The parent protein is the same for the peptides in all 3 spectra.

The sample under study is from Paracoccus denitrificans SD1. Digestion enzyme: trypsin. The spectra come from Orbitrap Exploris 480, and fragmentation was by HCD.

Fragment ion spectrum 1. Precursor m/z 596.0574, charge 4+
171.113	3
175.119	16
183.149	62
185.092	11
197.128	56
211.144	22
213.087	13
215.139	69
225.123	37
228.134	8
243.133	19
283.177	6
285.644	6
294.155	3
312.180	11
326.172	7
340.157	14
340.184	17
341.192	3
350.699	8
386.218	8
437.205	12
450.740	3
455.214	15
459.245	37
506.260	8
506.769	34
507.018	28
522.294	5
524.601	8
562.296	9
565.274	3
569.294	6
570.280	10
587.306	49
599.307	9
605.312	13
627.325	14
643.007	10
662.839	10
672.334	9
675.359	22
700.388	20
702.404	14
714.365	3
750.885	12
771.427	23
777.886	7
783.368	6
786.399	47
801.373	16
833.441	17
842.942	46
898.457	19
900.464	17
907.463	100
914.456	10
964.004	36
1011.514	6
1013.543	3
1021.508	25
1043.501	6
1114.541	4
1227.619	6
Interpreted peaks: 175.119 y1 +R, 312.180 y2 +H, 459.245 y3 +F, 587.306 y4 +Q, 294.155 y4²⁺, 700.388 y5 +L, 350.699 y5²⁺, 771.427 y6 +A, 386.218 y6²⁺, 900.464 y7 +E, 450.740 y7²⁺, 1013.543 y8 +I, 750.885 y12²⁺, 786.399 y13²⁺ +A, 524.601 y13³⁺, 842.942 y14²⁺ +I, 562.296 y14³⁺, 907.463 y15²⁺ +E, 605.312 y15³⁺, 964.004 y16²⁺ +I, 643.007 y16³⁺, 675.359 y17³⁺ +P, 506.769 y17⁴⁺, 243.133 b2 +EL, 455.214 b4 +DP, 569.294 y4-H2O, 570.280 y4-NH3, 285.644 y4-NH3²⁺, 777.886 y13-NH3²⁺, 898.457 y15-H2O²⁺, 225.123 b2-H2O, 437.205 b4-H2O, 215.139 a2, 183.149 internal PI-CO, 185.092 internal DP-CO, 211.144 internal PI, 213.087 internal DP, 326.172 internal LDP, 340.184 internal PIE, 507.018 y17⁴⁺ M+1
Interpretation: ELDPIEIASRDEIEALQFHR
Estimated probability: 0.99

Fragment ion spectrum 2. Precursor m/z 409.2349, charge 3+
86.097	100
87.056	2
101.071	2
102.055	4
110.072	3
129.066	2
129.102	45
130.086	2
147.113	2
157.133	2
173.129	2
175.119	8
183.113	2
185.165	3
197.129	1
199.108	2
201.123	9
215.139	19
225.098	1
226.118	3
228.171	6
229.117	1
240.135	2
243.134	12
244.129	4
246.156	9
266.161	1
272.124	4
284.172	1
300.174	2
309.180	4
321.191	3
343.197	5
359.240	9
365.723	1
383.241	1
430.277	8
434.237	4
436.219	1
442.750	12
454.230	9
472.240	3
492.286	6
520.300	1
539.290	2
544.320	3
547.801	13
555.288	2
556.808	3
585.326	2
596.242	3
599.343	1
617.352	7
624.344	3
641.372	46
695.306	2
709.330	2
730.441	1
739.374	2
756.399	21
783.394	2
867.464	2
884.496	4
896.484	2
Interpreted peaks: 175.119 y1 +R, 246.156 y2 +A, 359.240 y3 +I, 430.277 y4 +A, 544.320 y5 +N, 641.372 y6 +P, 321.191 y6²⁺, 756.399 y7 +D, 884.496 y8 +K, 442.750 y8²⁺, 492.286 y9²⁺ +V, 556.808 y10²⁺ +E, 243.134 b2 +IE, 585.326 b5 +VKD, 867.464 b8 +PNA, 434.237 b8²⁺, 624.344 y6-NH3, 739.374 y7-NH3, 547.801 y10-H2O²⁺, 215.139 a2, 228.171 internal VK, 229.117 internal EV, 244.129 internal KD, 343.197 internal VKD, 472.240 internal EVKD, 86.097 imm(L/I), 87.056 imm(N), 102.055 imm(E)
Interpretation: IEVKDPNAIAR
Estimated probability: 0.99
Further peaks fit a co-eluting peptide: ISHEQNVVLPHVHK/4 at m/z 409.98, with 147.113 y1, 201.123 b2, 284.172 y2, 383.241 y3, 520.300 y4, 617.352 y5, 709.330 b6, 730.441 y6

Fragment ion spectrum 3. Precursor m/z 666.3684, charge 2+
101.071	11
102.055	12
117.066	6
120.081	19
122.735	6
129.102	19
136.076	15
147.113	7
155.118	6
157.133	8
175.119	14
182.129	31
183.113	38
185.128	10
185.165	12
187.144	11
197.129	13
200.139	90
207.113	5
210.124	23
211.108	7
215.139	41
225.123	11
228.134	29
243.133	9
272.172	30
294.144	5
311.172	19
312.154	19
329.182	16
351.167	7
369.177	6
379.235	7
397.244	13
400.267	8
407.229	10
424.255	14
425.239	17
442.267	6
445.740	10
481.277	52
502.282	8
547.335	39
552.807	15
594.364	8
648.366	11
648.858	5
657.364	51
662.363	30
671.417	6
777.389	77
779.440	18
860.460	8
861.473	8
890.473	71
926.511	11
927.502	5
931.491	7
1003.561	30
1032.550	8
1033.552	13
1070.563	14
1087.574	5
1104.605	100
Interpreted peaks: 175.119 y1 +R, 272.172 y2 +P, 400.267 y3 +K, 547.335 y4 +F, 662.363 y5 +D, 777.389 y6 +D, 890.473 y7 +I, 445.740 y7²⁺, 1003.561 y8 +L, 502.282 y8²⁺, 1104.605 y9 +T, 552.807 y9²⁺, 228.134 b2 +QV, 329.182 b3 +T, 442.267 b4 +L, 1087.574 y9-NH3, 210.124 b2-H2O, 211.108 b2-NH3, 311.172 b3-H2O, 312.154 b3-NH3, 424.255 b4-H2O, 425.239 b4-NH3, 101.071 a1, 200.139 a2, 657.364 precursor-H2O²⁺, 187.144 internal TL-CO, 197.129 internal TL-H2O, 215.139 internal TL, 120.081 imm(F)
Interpretation: QVTLIDDFKPR
Estimated probability: 0.99

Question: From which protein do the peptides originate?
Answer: Phenylacetate-coenzyme A ligase (Pden_4801, A1BBG8).

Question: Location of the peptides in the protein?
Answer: ELDPIEIASRDEIEALQFHR (10-29), QVTLIDDFKPR (173-183), IEVKDPNAIAR (411-421).

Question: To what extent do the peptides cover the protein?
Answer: 10% (42 of 436 residues).